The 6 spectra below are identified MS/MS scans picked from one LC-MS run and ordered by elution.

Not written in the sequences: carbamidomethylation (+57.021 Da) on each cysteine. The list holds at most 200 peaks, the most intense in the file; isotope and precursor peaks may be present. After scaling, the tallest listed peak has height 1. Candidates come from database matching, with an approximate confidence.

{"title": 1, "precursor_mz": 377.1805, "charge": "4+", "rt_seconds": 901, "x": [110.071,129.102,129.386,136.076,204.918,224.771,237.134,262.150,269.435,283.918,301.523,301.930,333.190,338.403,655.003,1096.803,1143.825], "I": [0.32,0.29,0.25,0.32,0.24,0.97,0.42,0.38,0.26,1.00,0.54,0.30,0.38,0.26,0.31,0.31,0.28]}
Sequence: VHSQEGKEYDASR
How sure: 0.90
Modifications: none; Formula: C62H96N20O24; Theoretical neutral mass: 1504.6906 Da; Cleavages seen: 3 of 12; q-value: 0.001; Protein: SDR family oxidoreductase (OGH68_25935, A0ABY6IEG0); Order not shown by the fragments: V1-H2, S3-D10, S12-R13
What each peak is:
| m/z | ion |
|---|---|
| 110.071 | imm(H) |
| 136.076 | imm(Y) |
| 237.134 | b2 |
| 262.150 | y2 |
| 333.190 | y3 |

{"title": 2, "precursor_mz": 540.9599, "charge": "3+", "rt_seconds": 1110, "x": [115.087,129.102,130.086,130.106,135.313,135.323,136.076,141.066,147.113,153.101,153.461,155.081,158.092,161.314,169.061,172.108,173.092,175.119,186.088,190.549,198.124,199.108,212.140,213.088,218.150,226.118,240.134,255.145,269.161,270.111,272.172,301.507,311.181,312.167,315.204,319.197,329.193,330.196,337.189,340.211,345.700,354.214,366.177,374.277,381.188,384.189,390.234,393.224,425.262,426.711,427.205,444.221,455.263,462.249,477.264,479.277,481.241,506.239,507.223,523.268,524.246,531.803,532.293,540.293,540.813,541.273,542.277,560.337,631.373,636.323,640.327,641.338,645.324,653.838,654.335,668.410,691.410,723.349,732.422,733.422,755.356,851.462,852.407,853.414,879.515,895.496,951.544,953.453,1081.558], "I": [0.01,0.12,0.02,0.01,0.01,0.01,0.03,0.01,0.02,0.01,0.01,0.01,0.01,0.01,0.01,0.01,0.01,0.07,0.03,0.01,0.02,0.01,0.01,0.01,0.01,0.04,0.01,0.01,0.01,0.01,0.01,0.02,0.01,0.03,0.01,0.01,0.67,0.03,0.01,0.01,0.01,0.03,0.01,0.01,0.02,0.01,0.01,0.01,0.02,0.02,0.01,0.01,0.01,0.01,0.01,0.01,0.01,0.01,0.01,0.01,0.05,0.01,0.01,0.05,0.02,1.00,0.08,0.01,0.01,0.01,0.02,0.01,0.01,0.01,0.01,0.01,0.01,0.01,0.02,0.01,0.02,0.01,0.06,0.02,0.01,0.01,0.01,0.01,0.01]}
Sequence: KSVPQKTPDYSATAK
How sure: 0.99
Modifications: none; Formula: C71H117N19O24; Theoretical neutral mass: 1619.8519 Da; Cleavages seen: 11 of 14; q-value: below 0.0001; Order not shown by the fragments: K1-V3, P4-Q5
What each peak is:
| m/z | ion |
|---|---|
| 129.102 | y1-H2O |
| 130.086 | y1-NH3 |
| 130.106 | y1-H2O 13C |
| 136.076 | imm(Y) |
| 147.113 | y1 |
| 198.124 | b2-H2O |
| 199.108 | b2-NH3 |
| 218.150 | y2 |
| 315.204 | b3 |
| 319.197 | y3 |
| 390.234 | y4 |
| 426.711 | y8^2 |
| 477.264 | y5 |
| 640.327 | y6 |
| 645.324 | y12-NH3^2 |
| 653.838 | y12^2 |
| 654.335 | y12^2 13C |
| 668.410 | b6 |
| 755.356 | y7 |
| 852.407 | y8 |
| 853.414 | y8 13C |
| 953.453 | y9 |
| 1081.558 | y10 |
Apparently also in the isolation window: ANYTAADVKK, charge 2, m/z 540.79; its peaks: b2 186.088, y3 374.277, y5 560.337, y6 631.373, y7 732.422

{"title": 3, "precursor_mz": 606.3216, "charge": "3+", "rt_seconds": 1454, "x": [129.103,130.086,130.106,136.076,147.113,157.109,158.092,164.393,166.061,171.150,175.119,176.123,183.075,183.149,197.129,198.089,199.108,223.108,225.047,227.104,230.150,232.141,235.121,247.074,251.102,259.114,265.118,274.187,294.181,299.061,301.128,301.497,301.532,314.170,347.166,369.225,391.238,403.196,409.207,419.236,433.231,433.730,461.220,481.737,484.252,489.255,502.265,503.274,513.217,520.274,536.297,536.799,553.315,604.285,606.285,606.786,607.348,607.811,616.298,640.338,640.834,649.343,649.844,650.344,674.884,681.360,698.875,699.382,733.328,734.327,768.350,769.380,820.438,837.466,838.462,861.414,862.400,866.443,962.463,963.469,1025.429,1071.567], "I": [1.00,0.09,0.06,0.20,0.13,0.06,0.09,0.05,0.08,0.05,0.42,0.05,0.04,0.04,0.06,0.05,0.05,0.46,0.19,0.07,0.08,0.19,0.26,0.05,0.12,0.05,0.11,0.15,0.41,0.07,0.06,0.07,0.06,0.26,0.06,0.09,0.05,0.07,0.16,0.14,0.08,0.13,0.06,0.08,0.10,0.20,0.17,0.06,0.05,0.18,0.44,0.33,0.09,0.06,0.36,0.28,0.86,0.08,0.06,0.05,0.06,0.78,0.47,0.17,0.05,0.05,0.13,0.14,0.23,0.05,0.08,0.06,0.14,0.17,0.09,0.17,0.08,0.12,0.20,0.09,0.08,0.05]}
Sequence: EYKVPEPHPSGARPPR
How sure: 0.90
Modifications: none; Formula: C81H125N25O23; Theoretical neutral mass: 1815.9380 Da; Cleavages seen: 6 of 15; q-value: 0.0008; Protein: Isoprenyl transferase (OGH68_11390, A0ABY6I7S5); Order not shown by the fragments: E1-K3, P5-E6, P7-H8, P9-R13
What each peak is:
| m/z | ion |
|---|---|
| 136.076 | imm(Y) |
| 157.109 | y1-H2O |
| 158.092 | y1-NH3 |
| 175.119 | y1 |
| 176.123 | y1 13C |
| 265.118 | a2 |
| 369.225 | y3 |
| 403.196 | b3-H2O |
| 419.236 | y8^2 |
| 481.737 | b8-H2O^2 |
| 502.265 | b4-H2O |
| 520.274 | b4 |
| 536.297 | y10^2 |
| 536.799 | y10^2 13C |
| 640.338 | y12-H2O^2 |
| 640.834 | y12-NH3^2 |
| 649.343 | y12^2 |
| 649.844 | y12^2 13C |
| 650.344 | y12^2 13C2 |
| 698.875 | y13^2 |
| 699.382 | y13^2 13C |
| 820.438 | y8-NH3 |
| 837.466 | y8 |
| 838.462 | y8 13C |
| 962.463 | b8-H2O |
| 963.469 | b8-H2O 13C |
| 1071.567 | y10 |

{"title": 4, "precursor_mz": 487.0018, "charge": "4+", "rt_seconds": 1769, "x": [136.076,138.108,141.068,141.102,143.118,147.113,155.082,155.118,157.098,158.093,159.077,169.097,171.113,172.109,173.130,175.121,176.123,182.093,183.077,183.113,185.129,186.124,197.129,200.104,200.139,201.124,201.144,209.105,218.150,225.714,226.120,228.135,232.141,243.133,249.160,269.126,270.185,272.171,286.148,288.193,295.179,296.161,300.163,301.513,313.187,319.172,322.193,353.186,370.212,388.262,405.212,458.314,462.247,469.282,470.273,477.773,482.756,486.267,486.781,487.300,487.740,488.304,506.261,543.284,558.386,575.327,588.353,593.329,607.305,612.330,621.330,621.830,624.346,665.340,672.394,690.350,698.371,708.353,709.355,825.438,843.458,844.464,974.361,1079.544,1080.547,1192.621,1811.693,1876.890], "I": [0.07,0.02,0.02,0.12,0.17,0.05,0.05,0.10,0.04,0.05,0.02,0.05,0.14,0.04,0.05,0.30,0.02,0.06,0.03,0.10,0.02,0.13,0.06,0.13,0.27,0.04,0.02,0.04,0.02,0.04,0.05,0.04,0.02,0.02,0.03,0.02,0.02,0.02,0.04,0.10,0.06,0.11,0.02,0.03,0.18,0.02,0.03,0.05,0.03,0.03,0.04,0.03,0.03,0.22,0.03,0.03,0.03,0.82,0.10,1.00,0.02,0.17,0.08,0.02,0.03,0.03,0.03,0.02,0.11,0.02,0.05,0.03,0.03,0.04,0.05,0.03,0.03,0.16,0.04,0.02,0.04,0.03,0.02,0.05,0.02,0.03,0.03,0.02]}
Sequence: NIGIM[Oxidation]AHIDAGKTTTTER
How sure: 0.99
Modifications: oxidation on M5; Formula: C80H137N25O29S; Theoretical neutral mass: 1943.9735 Da; Cleavages seen: 10 of 17; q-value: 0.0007; Protein: Elongation factor G (fusA, A0ABY6IAE1); Order not shown by the fragments: N1-I2, G3-A6, A10-K12, T16-E17
What each peak is:
| m/z | ion |
|---|---|
| 158.093 | y1-NH3 |
| 175.121 | y1 |
| 176.123 | y1 13C |
| 200.139 | a2 |
| 201.144 | a2 13C |
| 228.135 | b2 |
| 286.148 | y2-H2O |
| 405.212 | y3 |
| 482.756 | y9^2 |
| 506.261 | y4 |
| 607.305 | y5 |
| 665.340 | y12^2 |
| 690.350 | y6-H2O |
| 708.353 | y6 |
| 709.355 | y6 13C |
| 1079.544 | y10 |
| 1080.547 | y10 13C |
| 1192.621 | y11 |

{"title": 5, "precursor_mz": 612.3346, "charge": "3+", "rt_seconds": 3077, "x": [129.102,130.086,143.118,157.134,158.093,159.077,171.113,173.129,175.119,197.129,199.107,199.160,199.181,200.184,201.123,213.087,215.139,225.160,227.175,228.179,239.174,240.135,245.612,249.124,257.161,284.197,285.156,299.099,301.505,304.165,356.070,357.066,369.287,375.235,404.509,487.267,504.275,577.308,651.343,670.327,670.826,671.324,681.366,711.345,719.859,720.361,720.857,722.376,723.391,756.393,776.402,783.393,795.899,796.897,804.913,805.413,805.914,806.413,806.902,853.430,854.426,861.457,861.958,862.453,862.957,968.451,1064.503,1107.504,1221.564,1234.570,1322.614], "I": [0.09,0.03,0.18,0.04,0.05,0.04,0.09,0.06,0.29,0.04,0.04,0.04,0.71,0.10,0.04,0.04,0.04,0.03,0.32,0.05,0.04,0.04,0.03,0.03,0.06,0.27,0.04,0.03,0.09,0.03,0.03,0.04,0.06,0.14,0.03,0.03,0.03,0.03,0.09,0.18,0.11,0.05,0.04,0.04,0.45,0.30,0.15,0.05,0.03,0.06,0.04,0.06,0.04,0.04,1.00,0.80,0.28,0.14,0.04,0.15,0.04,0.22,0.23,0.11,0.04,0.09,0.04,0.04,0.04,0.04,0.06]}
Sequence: LLGIVTNRDMAFETVR
How sure: 0.99
Modifications: none; Formula: C80H135N23O24S; Theoretical neutral mass: 1833.9771 Da; Cleavages seen: 11 of 15; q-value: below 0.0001; Protein: Inosine-5'-monophosphate dehydrogenase (guaB, A0ABY6IA49); Order not shown by the fragments: T6-R8, M10-A11, T14-V15
What each peak is:
| m/z | ion |
|---|---|
| 143.118 | internal LG-CO |
| 158.093 | y1-NH3 |
| 171.113 | internal LG |
| 173.129 | internal VT-CO |
| 175.119 | y1 |
| 199.181 | a2 |
| 200.184 | a2 13C |
| 201.123 | internal VT |
| 227.175 | b2 |
| 228.179 | b2 13C |
| 257.161 | y2-NH3 |
| 284.197 | b3 |
| 375.235 | y3 |
| 504.275 | y4 |
| 651.343 | y5 |
| 670.327 | y11^2 |
| 670.826 | y11^2 13C |
| 671.324 | y11^2 13C2 |
| 711.345 | y12-NH3^2 |
| 719.859 | y12^2 |
| 720.361 | y12^2 13C |
| 720.857 | y12^2 13C2 |
| 776.402 | y13^2 |
| 804.913 | y14^2 |
| 805.413 | y14^2 13C |
| 805.914 | y14^2 13C2 |
| 806.413 | y14^2 13C3 |
| 853.430 | y7 |
| 854.426 | y7 13C |
| 861.457 | y15^2 |
| 861.958 | y15^2 13C |
| 862.453 | y15^2 13C2 |
| 862.957 | y15^2 13C3 |
| 968.451 | y8 |
| 1221.564 | y10-NH3 |
| 1322.614 | y11-NH3 |

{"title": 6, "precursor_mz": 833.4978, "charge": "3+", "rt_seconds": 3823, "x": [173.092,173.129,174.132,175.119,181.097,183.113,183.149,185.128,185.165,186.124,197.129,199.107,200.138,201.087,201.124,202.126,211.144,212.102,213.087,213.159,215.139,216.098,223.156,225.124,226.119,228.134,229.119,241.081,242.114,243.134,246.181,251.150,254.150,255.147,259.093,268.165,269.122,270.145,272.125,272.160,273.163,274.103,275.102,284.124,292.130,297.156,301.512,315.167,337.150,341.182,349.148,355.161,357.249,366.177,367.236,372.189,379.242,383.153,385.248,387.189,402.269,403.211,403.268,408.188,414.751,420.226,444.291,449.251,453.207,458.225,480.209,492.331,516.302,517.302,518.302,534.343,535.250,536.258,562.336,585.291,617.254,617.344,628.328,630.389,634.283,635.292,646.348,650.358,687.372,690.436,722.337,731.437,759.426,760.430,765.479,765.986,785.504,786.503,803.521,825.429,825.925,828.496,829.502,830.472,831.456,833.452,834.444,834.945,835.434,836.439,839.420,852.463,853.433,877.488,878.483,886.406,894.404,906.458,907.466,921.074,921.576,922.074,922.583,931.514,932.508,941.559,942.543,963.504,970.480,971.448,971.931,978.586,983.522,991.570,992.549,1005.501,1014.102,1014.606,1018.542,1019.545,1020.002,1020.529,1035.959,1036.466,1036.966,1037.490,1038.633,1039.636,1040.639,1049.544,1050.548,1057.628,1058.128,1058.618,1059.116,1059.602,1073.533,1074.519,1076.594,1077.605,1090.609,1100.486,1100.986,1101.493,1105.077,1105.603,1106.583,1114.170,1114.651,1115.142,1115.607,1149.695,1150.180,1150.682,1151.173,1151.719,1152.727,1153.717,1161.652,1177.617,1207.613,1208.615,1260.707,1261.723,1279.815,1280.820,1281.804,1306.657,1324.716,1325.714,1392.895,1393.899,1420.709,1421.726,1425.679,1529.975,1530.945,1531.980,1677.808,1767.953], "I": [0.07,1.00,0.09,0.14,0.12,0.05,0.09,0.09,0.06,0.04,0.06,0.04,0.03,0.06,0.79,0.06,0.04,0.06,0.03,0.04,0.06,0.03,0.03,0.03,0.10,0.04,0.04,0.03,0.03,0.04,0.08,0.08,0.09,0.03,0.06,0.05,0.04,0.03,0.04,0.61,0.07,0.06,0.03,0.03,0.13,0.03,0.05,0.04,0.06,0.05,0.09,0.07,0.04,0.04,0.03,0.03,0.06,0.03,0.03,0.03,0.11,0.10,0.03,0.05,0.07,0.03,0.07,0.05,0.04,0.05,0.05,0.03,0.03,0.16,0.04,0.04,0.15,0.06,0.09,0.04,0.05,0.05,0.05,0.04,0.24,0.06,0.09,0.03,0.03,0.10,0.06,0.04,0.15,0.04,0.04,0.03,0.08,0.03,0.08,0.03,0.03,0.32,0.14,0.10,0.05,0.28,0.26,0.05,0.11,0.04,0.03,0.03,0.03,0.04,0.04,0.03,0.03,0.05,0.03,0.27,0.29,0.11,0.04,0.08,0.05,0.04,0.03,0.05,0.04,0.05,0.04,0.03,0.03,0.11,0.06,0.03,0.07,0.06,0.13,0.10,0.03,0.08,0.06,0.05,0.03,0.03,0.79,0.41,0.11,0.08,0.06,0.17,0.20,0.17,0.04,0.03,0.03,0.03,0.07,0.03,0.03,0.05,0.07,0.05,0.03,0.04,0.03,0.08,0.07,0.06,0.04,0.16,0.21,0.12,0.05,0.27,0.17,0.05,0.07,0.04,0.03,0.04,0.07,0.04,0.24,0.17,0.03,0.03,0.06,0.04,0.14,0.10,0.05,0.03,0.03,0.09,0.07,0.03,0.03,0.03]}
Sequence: TVALSADPTLHLKLPLPTATLGLR
How sure: 0.99
Modifications: none; Formula: C114H196N30O32; Theoretical neutral mass: 2497.4632 Da; Cleavages seen: 15 of 23; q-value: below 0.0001; Order not shown by the fragments: T1-V2, P8-L10, P15-L16, A19-L23
What each peak is:
| m/z | ion |
|---|---|
| 173.092 | internal TA |
| 173.129 | a2 |
| 174.132 | a2 13C |
| 175.119 | y1 |
| 181.097 | internal PT-H2O |
| 183.113 | b2-H2O |
| 183.149 | internal LP-CO |
| 185.128 | internal AL |
| 197.129 | internal TL-H2O |
| 199.107 | internal PT |
| 201.124 | b2 |
| 202.126 | b2 13C |
| 211.144 | internal LP |
| 213.087 | internal DP |
| 215.139 | internal TL |
| 223.156 | internal LH-CO |
| 251.150 | internal LH |
| 254.150 | b3-H2O |
| 270.145 | internal PTA |
| 272.160 | b3 |
| 273.163 | b3 13C |
| 274.103 | internal SAD |
| 284.124 | internal ADP |
| 357.249 | a4 |
| 367.236 | b4-H2O |
| 385.248 | b4 |
| 387.189 | internal LSAD |
| 414.751 | y8^2 |
| 449.251 | internal PTLH |
| 492.331 | internal LHLK |
| 562.336 | internal PTLHL |
| 630.389 | y6 |
| 690.436 | internal PTLHLK |
| 731.437 | y7 |
| 765.479 | y14^2 |
| 765.986 | y14^2 13C |
| 828.496 | y8 |
| 829.502 | y8 13C |
| 921.074 | y17^2 |
| 921.576 | y17^2 13C |
| 922.074 | y17^2 13C2 |
| 922.583 | y17^2 13C3 |
| 978.586 | y18^2 |
| 1014.102 | y19^2 |
| 1014.606 | y19^2 13C |
| 1038.633 | y10 |
| 1039.636 | y10 13C |
| 1040.639 | y10 13C2 |
| 1057.628 | y20^2 |
| 1058.128 | y20^2 13C |
| 1106.583 | b11 |
| 1114.170 | y21^2 |
| 1149.695 | y22^2 |
| 1151.719 | y11 |
| 1152.727 | y11 13C |
| 1279.815 | y12 |
| 1280.820 | y12 13C |
| 1392.895 | y13 |
| 1393.899 | y13 13C |
| 1529.975 | y14 |

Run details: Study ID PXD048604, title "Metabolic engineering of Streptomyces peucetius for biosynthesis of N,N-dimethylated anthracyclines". The material is from Streptomyces peucetius subsp. caesius. Digestion: trypsin. Data were collected with HCD fragmentation on Q Exactive HF.